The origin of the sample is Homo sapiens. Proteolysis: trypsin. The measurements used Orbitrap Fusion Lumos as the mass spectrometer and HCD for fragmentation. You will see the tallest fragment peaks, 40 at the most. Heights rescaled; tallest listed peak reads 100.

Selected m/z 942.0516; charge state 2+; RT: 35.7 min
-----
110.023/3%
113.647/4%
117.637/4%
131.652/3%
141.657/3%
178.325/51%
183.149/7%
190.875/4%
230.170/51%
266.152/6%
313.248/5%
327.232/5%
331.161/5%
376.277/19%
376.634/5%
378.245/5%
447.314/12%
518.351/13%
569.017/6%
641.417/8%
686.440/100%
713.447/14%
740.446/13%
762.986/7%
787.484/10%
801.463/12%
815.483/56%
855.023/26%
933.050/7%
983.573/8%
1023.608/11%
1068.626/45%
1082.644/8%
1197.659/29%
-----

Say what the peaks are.
230.17 cleaved tag
376.28 y(1)
447.31 y(2)
518.35 y(3)
641.42 internal PSVK[TMT6plex]
686.44 y(5)
713.45 y(10) 2+
762.99 y(11) 2+
787.48 a(6)
801.46 y(6)
815.48 b(6)
855.02 y(13) 2+
933.05 prec-H2O 2+
983.57 b(8)
1068.63 y(9)
1082.64 b(9)
1197.66 b(10)

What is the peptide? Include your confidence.
1. SSPSVK[TMT6plex]PAVDPAAAK[TMT6plex] (confident, 99%)

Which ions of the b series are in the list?
b6, b8, b9 and b10.

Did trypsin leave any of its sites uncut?
Zero missed sites.

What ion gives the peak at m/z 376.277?
The peak at m/z 376.277 comes from y(1), that is, the last residue (K), charge 1+.

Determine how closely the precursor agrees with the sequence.
Against the calculated m/z of 942.0538, the error is -2.3 ppm.